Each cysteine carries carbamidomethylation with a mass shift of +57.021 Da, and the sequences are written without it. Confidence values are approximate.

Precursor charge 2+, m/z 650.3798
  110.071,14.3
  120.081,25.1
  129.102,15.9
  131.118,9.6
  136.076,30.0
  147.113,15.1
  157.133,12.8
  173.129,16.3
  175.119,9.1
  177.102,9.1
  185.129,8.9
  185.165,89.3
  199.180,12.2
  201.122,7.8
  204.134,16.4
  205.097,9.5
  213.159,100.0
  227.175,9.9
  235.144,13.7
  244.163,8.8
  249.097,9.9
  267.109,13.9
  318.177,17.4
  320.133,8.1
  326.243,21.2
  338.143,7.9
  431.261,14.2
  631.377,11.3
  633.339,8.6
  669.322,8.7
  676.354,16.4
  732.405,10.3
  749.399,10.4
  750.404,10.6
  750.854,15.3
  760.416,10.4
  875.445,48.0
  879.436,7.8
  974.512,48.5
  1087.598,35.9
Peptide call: VLIVDESLLNGK (confidence 99%)
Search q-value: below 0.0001 | Source protein: Uncharacterized protein (100113497, A0A7M7G1C4) | Location: 113-124 | Organism: Nasonia vitripennis
Fragment assignments:
y1-H2O 129.10
y1 147.11
internal SL-CO 173.13
a2 185.17
internal LI-CO 199.18
internal SL 201.12
y2 204.13
b2 213.16
internal LI 227.18
y3 318.18
b3 326.24
y4 431.26
y6 631.38
y7 760.42
y8 875.45
y9 974.51
y10 1087.60

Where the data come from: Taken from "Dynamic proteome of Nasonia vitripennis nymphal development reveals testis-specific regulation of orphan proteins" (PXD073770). organism=Nasonia vitripennis. Digested with trypsin. Spectra from Q Exactive HF.